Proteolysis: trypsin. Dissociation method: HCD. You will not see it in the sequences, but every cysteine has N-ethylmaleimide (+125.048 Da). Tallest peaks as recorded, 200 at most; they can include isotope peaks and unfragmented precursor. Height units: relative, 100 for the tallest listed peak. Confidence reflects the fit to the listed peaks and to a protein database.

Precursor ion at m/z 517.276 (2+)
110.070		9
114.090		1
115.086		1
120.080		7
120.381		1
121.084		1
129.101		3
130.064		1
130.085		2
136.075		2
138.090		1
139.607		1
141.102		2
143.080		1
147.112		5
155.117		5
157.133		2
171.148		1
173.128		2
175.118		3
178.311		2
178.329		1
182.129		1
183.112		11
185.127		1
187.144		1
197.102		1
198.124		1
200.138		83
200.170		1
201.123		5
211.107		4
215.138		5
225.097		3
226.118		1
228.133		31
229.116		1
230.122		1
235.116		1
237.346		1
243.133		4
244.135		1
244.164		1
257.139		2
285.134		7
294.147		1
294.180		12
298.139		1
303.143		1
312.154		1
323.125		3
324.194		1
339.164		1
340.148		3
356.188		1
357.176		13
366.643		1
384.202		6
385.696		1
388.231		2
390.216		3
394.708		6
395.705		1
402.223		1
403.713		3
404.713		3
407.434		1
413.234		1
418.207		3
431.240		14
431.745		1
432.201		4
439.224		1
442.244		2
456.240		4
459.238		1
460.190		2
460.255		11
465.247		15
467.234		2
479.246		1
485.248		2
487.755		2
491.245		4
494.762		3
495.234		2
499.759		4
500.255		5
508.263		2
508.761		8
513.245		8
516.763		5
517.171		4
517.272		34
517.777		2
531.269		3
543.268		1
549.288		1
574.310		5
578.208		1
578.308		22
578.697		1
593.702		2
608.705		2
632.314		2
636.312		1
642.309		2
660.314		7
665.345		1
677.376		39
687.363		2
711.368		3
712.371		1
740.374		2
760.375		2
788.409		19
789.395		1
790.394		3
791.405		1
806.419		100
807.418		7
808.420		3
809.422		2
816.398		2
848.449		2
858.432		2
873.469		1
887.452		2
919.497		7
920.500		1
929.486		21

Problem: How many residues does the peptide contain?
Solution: Residue count: 8.

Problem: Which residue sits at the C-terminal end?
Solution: It is lysine (K).

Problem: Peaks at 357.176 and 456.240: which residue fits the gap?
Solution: Peak-to-peak difference 99.064; matches valine (V), residue mass 99.068.

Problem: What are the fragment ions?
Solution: y1 = 147.112 | y2 = 294.180 | y3 = 431.240 | y4 = 578.308 | y5 = 677.376 | y6 = 806.419 | y6^2 = 403.713 | y7 = 919.497 | y7^2 = 460.255 | b2 = 228.133 | b3 = 357.176 | b4 = 456.240 | b6 = 740.374 | y1-H2O = 129.101 | y1-NH3 = 130.085 | y6-H2O = 788.409 | y6-NH3 = 789.395 | y6-H2O^2 = 394.708 | b2-NH3 = 211.107 | b3-H2O = 339.164 | b3-NH3 = 340.148 | a2 = 200.138 | prec-NH3^2 = 508.761 | internal-EV-CO = 201.123 | internal-LE-CO = 215.138 | internal-EV = 229.116 | internal-LE = 243.133 | internal-FH-CO = 257.139 | internal-FH = 285.134 | internal-VFH = 384.202 | internal-FHF = 432.201 | internal-EVFH = 513.245 | internal-VFHF = 531.269 | H immonium = 110.070 | F immonium = 120.080 | F immonium M+1 = 121.084 | internal-LE M+1 = 244.135 | y6 M+1 = 807.418 | y6 M+2 = 808.420 | y6 M+3 = 809.422 | y7 M+1 = 920.500

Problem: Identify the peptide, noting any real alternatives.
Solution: NLEVFHFK
Estimated confidence: very strong, 99%
Other candidates: -

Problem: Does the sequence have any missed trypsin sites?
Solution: There are none.

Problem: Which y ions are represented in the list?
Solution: y1, y2, y3, y4, y5, y6 and y7.

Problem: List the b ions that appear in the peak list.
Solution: b2, b3, b4 and b6.

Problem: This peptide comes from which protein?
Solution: isocitrate dehydrogenase (NADP(+)) (Rt10032_c14g5356, A0A511KLT1, Rhodotorula toruloides), residues 273 to 280; the same sequence is also encoded elsewhere (other genes: 3).